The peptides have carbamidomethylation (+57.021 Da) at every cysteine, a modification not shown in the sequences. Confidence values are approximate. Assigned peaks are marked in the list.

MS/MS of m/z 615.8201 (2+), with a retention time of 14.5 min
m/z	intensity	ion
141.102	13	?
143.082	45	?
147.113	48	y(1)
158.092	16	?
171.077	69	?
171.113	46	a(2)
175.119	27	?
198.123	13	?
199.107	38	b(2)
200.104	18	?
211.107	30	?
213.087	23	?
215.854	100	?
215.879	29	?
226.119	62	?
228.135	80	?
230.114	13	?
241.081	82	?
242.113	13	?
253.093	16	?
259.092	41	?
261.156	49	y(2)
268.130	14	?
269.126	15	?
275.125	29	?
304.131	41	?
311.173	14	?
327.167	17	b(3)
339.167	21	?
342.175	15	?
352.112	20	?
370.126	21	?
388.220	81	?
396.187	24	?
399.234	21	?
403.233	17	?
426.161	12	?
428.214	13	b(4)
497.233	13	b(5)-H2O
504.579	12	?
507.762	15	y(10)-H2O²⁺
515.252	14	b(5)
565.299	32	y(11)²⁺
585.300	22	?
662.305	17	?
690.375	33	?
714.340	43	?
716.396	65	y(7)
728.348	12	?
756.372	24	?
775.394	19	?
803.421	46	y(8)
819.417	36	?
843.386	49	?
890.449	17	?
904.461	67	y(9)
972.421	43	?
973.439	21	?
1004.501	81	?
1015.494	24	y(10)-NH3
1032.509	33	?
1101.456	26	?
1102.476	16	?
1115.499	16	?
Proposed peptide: TPQTSPTASVNK
Confidence: 99%
PTMs: none
Chemical formula: C51H87N15O20
Backbone bonds with an ion: 7 of 11
Protein: Family with sequence similarity 169 member A (FAM169A, A0A3Q1LX85)
Location: 372-383
Order not fixed by the main ion series: P6-V10

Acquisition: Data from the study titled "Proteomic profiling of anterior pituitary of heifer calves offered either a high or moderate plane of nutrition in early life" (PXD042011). In terms of species, the sample is from Bos taurus. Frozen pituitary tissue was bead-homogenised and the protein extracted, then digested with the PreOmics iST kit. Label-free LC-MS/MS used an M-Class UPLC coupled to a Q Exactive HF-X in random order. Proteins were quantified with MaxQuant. Sample conditions: material: anterior pituitary; time: 21 weeks of age. Protein digestion was performed with trypsin. Fragmentation | HCD.